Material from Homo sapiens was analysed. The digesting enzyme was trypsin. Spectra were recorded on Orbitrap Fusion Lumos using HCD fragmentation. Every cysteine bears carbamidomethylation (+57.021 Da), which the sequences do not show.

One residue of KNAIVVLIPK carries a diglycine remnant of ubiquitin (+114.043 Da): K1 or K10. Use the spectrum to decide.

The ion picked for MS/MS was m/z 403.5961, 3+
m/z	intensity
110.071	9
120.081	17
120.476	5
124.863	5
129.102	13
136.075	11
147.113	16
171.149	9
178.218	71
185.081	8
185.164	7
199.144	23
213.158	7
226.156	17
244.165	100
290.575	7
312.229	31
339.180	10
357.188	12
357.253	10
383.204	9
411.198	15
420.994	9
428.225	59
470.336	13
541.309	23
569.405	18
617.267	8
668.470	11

It sits on K1: K(+114.04)NAIVVLIPK. K1 fits y2 at 244.165, b3 at 428.225 and b4 at 541.309; the alternative, K10, fails to.

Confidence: 99%
Annotation:
y1-H2O	129.10
y1	147.11
internal VV-CO	171.15
internal IV-CO	185.16
internal VV	199.14
internal IV	213.16
y2-H2O	226.16
y2	244.17
internal IVV	312.23
b2-H2O	339.18
b2	357.19
y3	357.25
b3-NH3	411.20
b3	428.23
y4	470.34
b4	541.31
y5	569.41
y6	668.47